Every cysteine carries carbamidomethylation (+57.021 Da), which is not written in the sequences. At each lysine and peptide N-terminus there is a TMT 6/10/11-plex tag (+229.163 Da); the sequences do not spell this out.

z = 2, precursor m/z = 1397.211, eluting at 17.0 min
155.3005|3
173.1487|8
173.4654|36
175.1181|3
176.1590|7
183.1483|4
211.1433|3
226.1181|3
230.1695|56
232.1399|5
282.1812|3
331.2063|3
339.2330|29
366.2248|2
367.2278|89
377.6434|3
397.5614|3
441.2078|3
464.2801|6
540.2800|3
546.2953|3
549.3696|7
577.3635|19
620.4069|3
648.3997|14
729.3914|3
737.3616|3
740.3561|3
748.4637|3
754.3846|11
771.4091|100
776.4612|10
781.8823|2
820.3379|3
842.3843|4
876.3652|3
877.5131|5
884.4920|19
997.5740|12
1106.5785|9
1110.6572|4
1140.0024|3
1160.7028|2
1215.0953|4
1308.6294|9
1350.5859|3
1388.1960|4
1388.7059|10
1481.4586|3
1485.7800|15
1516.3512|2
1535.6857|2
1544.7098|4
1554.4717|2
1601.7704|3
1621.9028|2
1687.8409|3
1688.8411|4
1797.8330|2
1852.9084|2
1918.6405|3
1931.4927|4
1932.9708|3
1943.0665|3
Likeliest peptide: HPIAQTNDSDSCQIIIPQSQVGR (99%)
Modifications: only the fixed ones
Monoisotopic mass: 2792.4078 Da
Explained intensity: 79%
Cleavages seen: 16 of 22
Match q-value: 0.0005
Species: Chaetomium thermophilum
Order taken from the database: N7-D8, S9-D10, S11-Q13, P17-Q18, S19-Q20
Fragment matches:
y1: 175.1181
internal-PI-CO: 183.1483
internal-PI: 211.1433
internal-PQ: 226.1181
whole tag: 230.1695
y2: 232.1399
internal-PIA: 282.1812
y3: 331.2063
a1: 339.2330
b1: 367.2278
internal-PQSQ: 441.2078
b2: 464.2801
internal-PQSQV: 540.2800
y5: 546.2953
a3: 549.3696
b3: 577.3635
a4: 620.4069
b4: 648.3997
a5: 748.4637
y7-NH3: 754.3846
y7: 771.4091
b5: 776.4612
b13 2+: 842.3843
b6: 877.5131
y8: 884.4920
y9: 997.5740
b8: 1106.5785
y10: 1110.6572
b10: 1308.6294
parent-H2O 2+: 1388.1960
parent-NH3 2+: 1388.7059
y13: 1485.7800
y15: 1687.8409
y15 M+1: 1688.8411

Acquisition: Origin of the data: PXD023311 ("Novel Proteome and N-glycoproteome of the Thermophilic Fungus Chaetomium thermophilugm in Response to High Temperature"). The sample derives from Thermochaetoides thermophila. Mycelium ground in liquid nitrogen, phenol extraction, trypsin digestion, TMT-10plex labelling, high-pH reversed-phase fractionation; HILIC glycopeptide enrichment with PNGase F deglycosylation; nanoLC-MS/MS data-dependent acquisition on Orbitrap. Experimental condition: strain: CGMCC 3.17990; material: mycelium; medium: CCM medium; time: 3 days growth; temperature: 30, 50 and 55 °C mixed in one TMT set; fraction: 18. The protease here was trypsin. Fragment spectra were generated by HCD and measured on Q Exactive Plus.